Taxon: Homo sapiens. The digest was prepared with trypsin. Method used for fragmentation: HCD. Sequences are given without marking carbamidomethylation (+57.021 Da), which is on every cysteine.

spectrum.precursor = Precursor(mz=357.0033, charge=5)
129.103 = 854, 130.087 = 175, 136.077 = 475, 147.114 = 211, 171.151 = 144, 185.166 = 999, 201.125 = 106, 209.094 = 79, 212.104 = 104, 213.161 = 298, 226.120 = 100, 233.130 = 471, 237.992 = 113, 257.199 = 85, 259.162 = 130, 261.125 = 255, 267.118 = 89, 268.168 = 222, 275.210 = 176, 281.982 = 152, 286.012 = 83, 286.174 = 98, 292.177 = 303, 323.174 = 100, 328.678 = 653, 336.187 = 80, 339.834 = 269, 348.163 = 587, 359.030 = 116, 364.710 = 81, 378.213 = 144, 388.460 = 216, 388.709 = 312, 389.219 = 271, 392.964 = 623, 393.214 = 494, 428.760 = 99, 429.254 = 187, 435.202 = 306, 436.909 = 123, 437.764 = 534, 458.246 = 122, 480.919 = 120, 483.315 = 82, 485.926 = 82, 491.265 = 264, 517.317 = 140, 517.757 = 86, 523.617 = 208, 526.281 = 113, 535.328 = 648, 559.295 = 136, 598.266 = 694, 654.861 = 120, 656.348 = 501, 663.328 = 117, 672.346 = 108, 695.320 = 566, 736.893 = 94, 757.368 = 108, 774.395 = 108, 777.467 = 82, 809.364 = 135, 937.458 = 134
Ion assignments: 185.17 a2; 129.10 y1-H2O; 598.27 internal YYRD; 535.33 y4; 695.32 internal PYYRD; 437.76 y7 2+; 136.08 imm Y; 435.20 internal YRD; 292.18 y7 3+; 213.16 b2; 389.22 internal KPY; 491.27 y11 3+; 268.17 y4 2+; 147.11 y1; 523.62 y12 3+; 429.25 y7-NH3 2+; 275.21 y2; 130.09 y1-NH3; 517.32 y4-H2O; 436.91 y10 3+; 654.86 y10 2+; 257.20 y2-H2O; 777.47 y6
Best match: IVPYYRDPNKPYKK
Reliability: 99%
Modifications: none
Elemental formula: C85H129N21O21
Calculated mass: 1779.9672 Da
Share of listed intensity explained: 51%
Bond coverage: 8 of 13
Taxon: Homo sapiens
Neutral mass: 1779.980 Da